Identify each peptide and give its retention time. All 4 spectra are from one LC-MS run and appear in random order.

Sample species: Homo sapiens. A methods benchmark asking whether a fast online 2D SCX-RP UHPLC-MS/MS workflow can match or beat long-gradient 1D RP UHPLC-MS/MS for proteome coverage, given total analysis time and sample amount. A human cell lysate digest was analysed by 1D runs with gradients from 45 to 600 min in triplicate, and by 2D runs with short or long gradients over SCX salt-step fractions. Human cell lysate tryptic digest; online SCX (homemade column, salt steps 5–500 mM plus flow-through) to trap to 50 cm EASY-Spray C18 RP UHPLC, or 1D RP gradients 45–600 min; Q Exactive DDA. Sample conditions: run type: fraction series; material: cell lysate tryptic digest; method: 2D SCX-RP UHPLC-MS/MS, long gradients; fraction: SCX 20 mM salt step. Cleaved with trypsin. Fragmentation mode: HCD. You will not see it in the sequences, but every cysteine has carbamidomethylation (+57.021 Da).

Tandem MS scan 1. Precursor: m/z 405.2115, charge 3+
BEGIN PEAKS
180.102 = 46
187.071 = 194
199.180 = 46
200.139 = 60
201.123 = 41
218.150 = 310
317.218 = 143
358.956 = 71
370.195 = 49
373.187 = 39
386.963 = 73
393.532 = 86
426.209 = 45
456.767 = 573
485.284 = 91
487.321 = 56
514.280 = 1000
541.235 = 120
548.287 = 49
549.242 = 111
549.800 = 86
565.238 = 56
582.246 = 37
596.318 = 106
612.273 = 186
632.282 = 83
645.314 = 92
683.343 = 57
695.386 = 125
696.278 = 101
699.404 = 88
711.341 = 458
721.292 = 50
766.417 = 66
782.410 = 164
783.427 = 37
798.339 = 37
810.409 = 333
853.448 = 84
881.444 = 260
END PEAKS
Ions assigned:
187.071,b2
200.139,y2-H2O
201.123,y2-NH3
218.150,y2
317.218,y3
426.209,int(N(deam)GRP)
456.767,y9 2+
487.321,y5
514.280,y10 2+
549.800,y11 2+
612.273,b6
699.404,y7
798.339,b8
Top hit: DAN(deam)GRPDAVVAK (prob. 99%)
RT: 29.3 min

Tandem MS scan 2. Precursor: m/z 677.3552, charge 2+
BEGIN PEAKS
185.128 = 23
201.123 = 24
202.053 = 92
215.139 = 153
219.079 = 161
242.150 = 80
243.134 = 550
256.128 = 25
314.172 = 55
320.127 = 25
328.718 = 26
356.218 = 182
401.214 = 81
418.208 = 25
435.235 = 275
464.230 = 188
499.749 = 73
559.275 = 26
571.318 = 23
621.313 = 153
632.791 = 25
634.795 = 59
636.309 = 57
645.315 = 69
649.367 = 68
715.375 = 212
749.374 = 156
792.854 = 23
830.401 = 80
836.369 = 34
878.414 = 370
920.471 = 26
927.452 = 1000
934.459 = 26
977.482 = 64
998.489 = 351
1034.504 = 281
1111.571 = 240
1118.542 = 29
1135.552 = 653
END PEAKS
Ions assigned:
185.128,int(IA)
215.139,a2
243.134,b2
314.172,int(Q(deam)IA)
356.218,b3
401.214,y3
464.230,y9 2+
499.749,y10 2+
571.318,y5
715.375,y7
830.401,y8
927.452,y9
998.489,y10
1111.571,y11
Top hit: IQ(deam)IAPDSGGLPER (prob. 99%)
RT: 74.6 min

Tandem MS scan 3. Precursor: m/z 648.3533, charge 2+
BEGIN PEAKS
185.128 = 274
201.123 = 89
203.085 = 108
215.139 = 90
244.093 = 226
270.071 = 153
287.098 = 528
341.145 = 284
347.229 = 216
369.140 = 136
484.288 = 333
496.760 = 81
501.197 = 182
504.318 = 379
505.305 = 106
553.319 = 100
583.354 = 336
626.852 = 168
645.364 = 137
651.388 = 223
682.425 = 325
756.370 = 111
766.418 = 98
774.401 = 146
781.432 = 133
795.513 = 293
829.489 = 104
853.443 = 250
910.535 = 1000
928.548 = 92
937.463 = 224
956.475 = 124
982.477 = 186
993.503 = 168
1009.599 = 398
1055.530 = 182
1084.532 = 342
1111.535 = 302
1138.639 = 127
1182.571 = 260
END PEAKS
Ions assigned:
201.123,int(SL)
270.071,b2-NH3
287.098,b2
347.229,y3
369.140,b3-NH3
484.288,y4
501.197,b4
505.305,y9 2+
583.354,y5
682.425,y6
795.513,y7
910.535,y8
1009.599,y9
1138.639,y10
Top hit: (carb)-NEVDLVVHSLK (prob. 99%)
RT: 109.5 min

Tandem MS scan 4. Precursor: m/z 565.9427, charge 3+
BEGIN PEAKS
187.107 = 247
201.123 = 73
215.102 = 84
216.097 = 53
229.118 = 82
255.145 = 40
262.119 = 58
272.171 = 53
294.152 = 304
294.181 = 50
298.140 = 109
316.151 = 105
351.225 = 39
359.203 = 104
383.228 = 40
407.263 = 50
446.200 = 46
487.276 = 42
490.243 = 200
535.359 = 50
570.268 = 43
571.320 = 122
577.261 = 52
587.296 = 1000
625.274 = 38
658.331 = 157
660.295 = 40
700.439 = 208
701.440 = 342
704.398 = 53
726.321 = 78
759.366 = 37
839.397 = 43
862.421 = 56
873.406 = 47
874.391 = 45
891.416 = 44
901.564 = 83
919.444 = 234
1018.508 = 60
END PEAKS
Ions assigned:
187.107,a2
201.123,int(VT)
215.102,b2
216.097,int(TN)
255.145,y2-NH3
262.119,int(NF)
272.171,y2
294.152,y5 2+
298.140,b3-H2O
316.151,b3
359.203,y3
490.243,y4
570.268,y5-NH3
577.261,b5
587.296,y5
658.331,y6
660.295,b6-H2O
759.366,b7-H2O
862.421,y8
873.406,b9-H2O
874.391,b9-NH3
891.416,b9
919.444,y9
1018.508,y10
Top hit: DVTNFTVGGFAPMSPR (prob. 99%)
RT: 122.8 min